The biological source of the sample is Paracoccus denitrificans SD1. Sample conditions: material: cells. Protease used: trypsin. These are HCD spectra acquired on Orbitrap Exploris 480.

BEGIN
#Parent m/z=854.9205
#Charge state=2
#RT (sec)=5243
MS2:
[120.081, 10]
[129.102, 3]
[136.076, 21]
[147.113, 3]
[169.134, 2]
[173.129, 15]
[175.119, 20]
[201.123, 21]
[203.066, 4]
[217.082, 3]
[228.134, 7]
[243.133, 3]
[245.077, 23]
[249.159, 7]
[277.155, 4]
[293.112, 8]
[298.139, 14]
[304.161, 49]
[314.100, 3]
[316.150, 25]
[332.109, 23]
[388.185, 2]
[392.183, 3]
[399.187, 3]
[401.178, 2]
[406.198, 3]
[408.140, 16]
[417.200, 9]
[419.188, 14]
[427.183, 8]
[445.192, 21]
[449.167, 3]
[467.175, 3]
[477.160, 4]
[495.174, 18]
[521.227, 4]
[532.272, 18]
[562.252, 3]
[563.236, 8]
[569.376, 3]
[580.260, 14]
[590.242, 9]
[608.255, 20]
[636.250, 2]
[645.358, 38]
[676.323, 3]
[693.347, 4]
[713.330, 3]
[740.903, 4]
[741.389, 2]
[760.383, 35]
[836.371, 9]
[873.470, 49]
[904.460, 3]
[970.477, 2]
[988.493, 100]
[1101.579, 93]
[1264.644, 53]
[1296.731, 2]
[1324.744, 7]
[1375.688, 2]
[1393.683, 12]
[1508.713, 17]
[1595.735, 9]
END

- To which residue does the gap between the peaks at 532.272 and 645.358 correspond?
  Observed difference: 113.086. Matching residue: leucine or isoleucine (L/I). Residue mass: 113.084.

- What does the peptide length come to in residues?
  Residues: 14.

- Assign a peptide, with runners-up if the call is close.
  LSDEYLDLDLLDER (prob. 0.95)

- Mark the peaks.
  - 175.119: y1
- 304.161: y2
- 419.188: y3
- 532.272: y4
- 645.358: y5
- 760.383: y6
- 873.470: y7
- 988.493: y8
- 1101.579: y9
- 1264.644: y10
- 1393.683: y11
- 1508.713: y12
- 1595.735: y13
- 201.123: b2
- 316.150: b3
- 445.192: b4
- 608.255: b5
- 836.371: b7
- 401.178: y3-H2O
- 970.477: y8-H2O
- 298.139: b3-H2O
- 427.183: b4-H2O
- 590.242: b5-H2O
- 173.129: a2
- 417.200: a4
- 580.260: a5
- 203.066: int(SD)
- 217.082: int(DE-CO)
- 245.077: int(DE)
- 249.159: int(YL-CO)
- 277.155: int(YL)
- 293.112: int(EY)
- 314.100: int(SDE-H2O)
- 332.109: int(SDE)
- 388.185: int(EYL-H2O)
- 392.183: int(YLD)
- 406.198: int(EYL)
- 408.140: int(DEY)
- 495.174: int(SDEY)
- 521.227: int(DEYL)
- 136.076: Y immonium